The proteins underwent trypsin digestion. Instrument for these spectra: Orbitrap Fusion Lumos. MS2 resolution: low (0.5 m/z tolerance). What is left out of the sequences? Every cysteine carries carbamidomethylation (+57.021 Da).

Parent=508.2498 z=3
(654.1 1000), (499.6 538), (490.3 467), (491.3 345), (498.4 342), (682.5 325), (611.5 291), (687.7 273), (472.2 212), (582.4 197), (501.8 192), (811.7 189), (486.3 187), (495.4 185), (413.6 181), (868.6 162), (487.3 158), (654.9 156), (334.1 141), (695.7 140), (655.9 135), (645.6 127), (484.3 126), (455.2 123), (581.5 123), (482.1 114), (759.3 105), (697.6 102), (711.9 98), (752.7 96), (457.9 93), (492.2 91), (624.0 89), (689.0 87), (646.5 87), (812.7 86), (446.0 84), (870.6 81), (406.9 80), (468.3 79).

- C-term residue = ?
  It is lysine (K).

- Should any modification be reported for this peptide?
  Nope.

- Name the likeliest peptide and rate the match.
  TDWSHAPFIASYK
Assignment confidence: 90%
Other contenders: none

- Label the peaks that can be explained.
  468.3 → y(4)
581.5 → y(5)
654.1 → y(11)++
490.3 → b(4)
689.0 → b(12)++
472.2 → b(4)-H2O or b(8)++

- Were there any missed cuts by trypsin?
  None present.

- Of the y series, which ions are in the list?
  y4, y5 and y11.

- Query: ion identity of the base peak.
  It is y(11)++ at m/z 654.1: the last 11 residues (WSHAPFIASYK), charge 2+.

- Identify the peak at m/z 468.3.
  m/z 468.3: y(4), the last 4 residues (ASYK), charge 1+.